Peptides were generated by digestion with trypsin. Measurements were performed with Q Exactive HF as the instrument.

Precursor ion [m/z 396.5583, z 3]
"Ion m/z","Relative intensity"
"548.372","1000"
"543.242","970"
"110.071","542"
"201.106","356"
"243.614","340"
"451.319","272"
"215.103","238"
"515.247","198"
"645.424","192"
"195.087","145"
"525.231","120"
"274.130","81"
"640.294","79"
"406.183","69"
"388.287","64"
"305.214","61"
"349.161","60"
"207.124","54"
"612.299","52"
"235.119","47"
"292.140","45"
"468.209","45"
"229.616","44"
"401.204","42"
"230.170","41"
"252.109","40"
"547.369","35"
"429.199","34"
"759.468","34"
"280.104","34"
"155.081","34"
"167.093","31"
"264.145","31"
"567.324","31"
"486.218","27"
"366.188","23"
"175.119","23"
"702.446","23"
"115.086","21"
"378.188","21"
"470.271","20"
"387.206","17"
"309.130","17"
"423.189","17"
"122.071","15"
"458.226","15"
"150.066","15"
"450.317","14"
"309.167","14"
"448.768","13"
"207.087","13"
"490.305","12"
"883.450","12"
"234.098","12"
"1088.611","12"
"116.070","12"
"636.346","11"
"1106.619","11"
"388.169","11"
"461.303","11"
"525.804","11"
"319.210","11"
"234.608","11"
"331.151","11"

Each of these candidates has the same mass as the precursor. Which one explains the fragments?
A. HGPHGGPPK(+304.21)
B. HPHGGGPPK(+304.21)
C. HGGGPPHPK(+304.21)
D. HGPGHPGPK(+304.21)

A, which is HGPHGGPPK(+304.21). Ion matches (b and y): 15 for A, 13 for B, 8 for C and 11 for D.

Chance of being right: 0.99
Interpreted peaks: 110.071 [immonium H], 155.081 [int(GP)], 167.093 [a2], 195.087 [b2], 207.124 [int(PH-CO)], 215.103 [b4++], 234.608 [b5-H2O++], 235.119 [int(PH)], 243.614 [b5++], 252.109 [int(HGG)], 264.145 [a3], 274.130 [b3-H2O], 292.140 [b3], 305.214 [intact tag], 349.161 [int(GPHG)], 401.204 [a4], 429.199 [b4], 448.768 [y6++], 451.319 [y1], 458.226 [a5], 468.209 [b5-H2O], 486.218 [b5], 515.247 [a6], 525.231 [b6-H2O], 525.804 [y8++], 543.242 [b6], 548.372 [y2], 612.299 [a7], 640.294 [b7], 645.424 [y3], 702.446 [y4], 759.468 [y5]